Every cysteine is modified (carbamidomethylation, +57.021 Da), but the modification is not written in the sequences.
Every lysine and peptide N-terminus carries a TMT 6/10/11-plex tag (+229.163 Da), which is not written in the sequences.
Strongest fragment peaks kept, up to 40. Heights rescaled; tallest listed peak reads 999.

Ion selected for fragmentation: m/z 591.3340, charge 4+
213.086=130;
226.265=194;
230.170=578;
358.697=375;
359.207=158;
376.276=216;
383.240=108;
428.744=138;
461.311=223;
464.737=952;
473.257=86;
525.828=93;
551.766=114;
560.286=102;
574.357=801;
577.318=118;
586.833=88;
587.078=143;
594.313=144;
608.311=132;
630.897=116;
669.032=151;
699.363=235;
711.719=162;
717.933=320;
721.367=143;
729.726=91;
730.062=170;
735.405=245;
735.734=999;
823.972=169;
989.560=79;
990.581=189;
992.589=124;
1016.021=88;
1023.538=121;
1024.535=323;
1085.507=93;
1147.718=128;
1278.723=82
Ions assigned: 376.276 y1 +K; 461.311 y4²⁺ +TSK; 525.828 y5²⁺ +E; 1147.718 y6 +P; 574.357 y6²⁺; 383.240 y6³⁺; 630.897 y7²⁺ +L; 717.933 y9²⁺ +SS; 823.972 y11²⁺ +PD; 359.207 b1 +E; 473.257 b2 +N; 560.286 b3 +S; 358.697 b4²⁺ +R; 464.737 b6²⁺ +PD; 551.766 b8²⁺ +SS; 608.311 b9²⁺ +L; 721.367 b11²⁺ +PE; 699.363 b4-NH3; 1085.507 b8-NH3; 586.833 prec-H2O⁴⁺; 587.078 prec-NH3⁴⁺; 213.086 int(PD); 230.170 tag ion
Best candidate: ENSRPDSSLPETSKK
Chance of being right: 99%
Modified residues: only the fixed ones; Theoretical neutral mass: 2361.3108 Da; Precursor mass error: -1.7 ppm; Bonds covered: 10 of 14; Precursor neutral mass: 2361.307 Da; Order not fixed by the main ion series: P5-D6, T12-K14

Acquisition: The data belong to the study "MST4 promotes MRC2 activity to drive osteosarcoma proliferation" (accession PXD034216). Source species: Homo sapiens. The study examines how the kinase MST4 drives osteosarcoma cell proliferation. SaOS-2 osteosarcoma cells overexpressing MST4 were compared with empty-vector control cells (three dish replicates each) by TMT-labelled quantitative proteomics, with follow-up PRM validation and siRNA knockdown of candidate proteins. Experimental condition: strain: SaOS-2; material: osteosarcoma cells; tmt mix: MST4 overexpression and empty vector control, three replicates each. For digestion, trypsin was used. Measured on Orbitrap Fusion (HCD).